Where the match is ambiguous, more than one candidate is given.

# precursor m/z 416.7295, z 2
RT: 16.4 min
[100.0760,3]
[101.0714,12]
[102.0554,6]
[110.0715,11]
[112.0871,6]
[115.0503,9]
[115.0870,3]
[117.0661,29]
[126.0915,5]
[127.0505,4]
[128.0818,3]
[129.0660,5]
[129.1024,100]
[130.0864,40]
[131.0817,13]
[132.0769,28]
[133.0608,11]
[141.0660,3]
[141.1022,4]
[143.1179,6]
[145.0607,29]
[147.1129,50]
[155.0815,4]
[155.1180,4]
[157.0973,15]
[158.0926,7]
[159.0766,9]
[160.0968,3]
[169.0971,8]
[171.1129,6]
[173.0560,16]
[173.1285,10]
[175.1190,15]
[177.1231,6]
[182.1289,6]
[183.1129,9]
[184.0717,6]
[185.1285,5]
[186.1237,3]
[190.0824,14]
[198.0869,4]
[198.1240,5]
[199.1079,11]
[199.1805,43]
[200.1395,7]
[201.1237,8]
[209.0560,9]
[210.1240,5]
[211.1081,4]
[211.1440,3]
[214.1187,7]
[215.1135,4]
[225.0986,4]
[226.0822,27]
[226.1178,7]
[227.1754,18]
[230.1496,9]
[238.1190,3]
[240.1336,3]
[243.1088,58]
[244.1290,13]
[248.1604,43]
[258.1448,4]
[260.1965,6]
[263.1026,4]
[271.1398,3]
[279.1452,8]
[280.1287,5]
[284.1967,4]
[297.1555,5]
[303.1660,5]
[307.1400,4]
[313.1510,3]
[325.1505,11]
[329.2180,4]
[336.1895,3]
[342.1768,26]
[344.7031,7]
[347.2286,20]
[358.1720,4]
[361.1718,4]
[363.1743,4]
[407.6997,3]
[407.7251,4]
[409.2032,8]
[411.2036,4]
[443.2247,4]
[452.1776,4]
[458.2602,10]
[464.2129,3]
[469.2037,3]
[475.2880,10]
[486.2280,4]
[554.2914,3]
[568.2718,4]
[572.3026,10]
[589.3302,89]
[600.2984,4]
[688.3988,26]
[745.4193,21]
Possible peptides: {"SGVNQVTK": "secure, 99%"}
Chemical formula: C34H61N11O13 | Residues whose order the peaks leave open: none
Identified fragments: y1 147.11, y2 248.16, y3 347.23, y4 475.29, y5 589.33, y6 688.40, y6 2+ 344.70, y7 745.42, b2 145.06, b3 244.13, b4 358.17, b5 486.23, y1-H2O 129.10, y1-NH3 130.09, y2-H2O 230.15, y3-H2O 329.22, y4-NH3 458.26, y5-NH3 572.30, y6-NH3 2+ 336.19, b2-H2O 127.05, b3-H2O 226.12, b5-NH3 469.20, b6-NH3 568.27, a2 117.07, p-H2O 2+ 407.73, int GVN 271.14, int VNQ 342.18, int NQVT 443.22, immonium Q 101.07

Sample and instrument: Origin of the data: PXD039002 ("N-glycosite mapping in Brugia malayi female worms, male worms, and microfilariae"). Species: Brugia malayi. Recorded for this sample: material: microfilariae; time: microfilariae; treatment: PNGase F deglycosylation in 18O water; extract: total tryptic peptides (no enrichment). Proteins were digested with trypsin. Fragmentation: HCD; instrument: Q Exactive.